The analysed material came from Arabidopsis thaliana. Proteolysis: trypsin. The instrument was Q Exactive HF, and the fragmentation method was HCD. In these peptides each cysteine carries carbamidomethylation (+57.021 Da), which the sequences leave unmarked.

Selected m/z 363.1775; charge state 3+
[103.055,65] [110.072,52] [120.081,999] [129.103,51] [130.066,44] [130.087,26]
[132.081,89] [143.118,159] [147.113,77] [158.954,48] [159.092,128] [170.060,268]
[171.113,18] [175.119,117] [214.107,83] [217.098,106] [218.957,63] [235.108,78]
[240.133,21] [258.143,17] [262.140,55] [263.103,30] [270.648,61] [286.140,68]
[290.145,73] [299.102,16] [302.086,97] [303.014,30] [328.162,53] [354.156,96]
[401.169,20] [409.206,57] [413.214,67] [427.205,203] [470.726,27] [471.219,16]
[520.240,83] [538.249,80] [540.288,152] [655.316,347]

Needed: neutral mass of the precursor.
Mass (neutral) 1086.511 Da, computed as (m/z − 1.00728) × 3.

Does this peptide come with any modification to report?
Modifications to report: none.

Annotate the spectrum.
[(110.072, "imm(H)"), (120.081, "imm(F)"), (143.118, "internal GI-CO"), (171.113, "internal GI"), (175.119, "y1"), (214.107, "y3++"), (235.108, "a2"), (263.103, "b2"), (270.648, "y4++"), (286.140, "internal DGI"), (290.145, "y2"), (328.162, "y5++"), (401.169, "internal DGID"), (413.214, "y7++"), (427.205, "y3"), (470.726, "y8++"), (540.288, "y4"), (655.316, "y5")]

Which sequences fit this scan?
- FDGIDLHDR (99%)